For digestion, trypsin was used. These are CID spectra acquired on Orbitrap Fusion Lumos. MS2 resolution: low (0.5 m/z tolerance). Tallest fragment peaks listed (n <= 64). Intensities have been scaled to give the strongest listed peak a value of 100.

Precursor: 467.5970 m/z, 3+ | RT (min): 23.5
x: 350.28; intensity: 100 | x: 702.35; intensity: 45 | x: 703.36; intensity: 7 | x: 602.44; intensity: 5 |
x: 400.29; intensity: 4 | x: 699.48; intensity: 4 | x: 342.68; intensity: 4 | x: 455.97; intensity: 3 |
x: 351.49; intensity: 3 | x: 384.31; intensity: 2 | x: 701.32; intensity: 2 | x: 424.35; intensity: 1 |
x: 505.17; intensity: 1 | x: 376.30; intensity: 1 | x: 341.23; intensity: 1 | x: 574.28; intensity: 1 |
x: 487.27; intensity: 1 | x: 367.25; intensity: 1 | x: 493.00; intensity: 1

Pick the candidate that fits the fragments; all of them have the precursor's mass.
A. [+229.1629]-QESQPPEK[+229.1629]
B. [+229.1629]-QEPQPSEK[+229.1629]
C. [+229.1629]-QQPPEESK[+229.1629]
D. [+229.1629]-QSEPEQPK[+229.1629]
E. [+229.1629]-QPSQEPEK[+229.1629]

[+229.1629]-QESQPPEK[+229.1629] (A).

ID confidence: secure
Peak labels: 602.44: y3, 699.48: y4, 350.28: y4^2+, 702.35: b4, 400.29: b5^2+, 342.68: b4-18^2+, 703.36: b4 isotope